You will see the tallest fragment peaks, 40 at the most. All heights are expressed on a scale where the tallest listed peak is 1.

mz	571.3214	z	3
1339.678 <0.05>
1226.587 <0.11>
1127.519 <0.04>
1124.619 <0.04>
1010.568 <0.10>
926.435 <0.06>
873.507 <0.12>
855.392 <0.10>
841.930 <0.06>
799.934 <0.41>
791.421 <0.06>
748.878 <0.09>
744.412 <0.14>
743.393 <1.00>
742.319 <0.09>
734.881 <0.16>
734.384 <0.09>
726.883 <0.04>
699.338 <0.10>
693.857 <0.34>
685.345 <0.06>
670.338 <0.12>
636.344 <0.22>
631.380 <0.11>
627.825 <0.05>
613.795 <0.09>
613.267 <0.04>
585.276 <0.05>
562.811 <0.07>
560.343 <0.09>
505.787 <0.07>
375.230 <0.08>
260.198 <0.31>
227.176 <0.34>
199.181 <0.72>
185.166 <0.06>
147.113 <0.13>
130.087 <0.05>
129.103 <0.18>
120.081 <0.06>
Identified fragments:
147.11 y1 +K
260.20 y2 +L
560.34 y5 +GKD
631.38 y6 +A
873.51 y8 +EL
1010.57 y9 +H
505.79 y9²⁺
1124.62 y10 +N
562.81 y10²⁺
636.34 y11²⁺ +F
693.86 y12²⁺ +D
743.39 y13²⁺ +V
799.93 y14²⁺ +L
227.18 b2 +IL
726.88 b13²⁺
129.10 y1-H2O
130.09 y1-NH3
627.83 y11-NH3²⁺
734.38 y13-H2O²⁺
734.88 y13-NH3²⁺
791.42 y14-NH3²⁺
199.18 a2
120.08 imm. F
Best candidate: ILVDFNHELAGKDLK
Est. probability: 99%
Not ruled out: none
Elemental formula: C78H126N20O23; Monoisotopic mass: 1710.9305 Da; Precursor mass error: +6.9 ppm; Protein match: peptidylprolyl isomerase (slyD, Q6LZQ2); Order taken from the database: E8-L9, G11-D13

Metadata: The study covers Nitratidesulfovibrio vulgaris str. Hildenborough and Methanococcus maripaludis S2. The sample: material: whole cells; medium: CCMA medium, anaerobic, 37 °C; time: stationary phase. Digestion of the proteins employed trypsin. The instrument in this experiment was Orbitrap Exploris 480; ions were fragmented by HCD.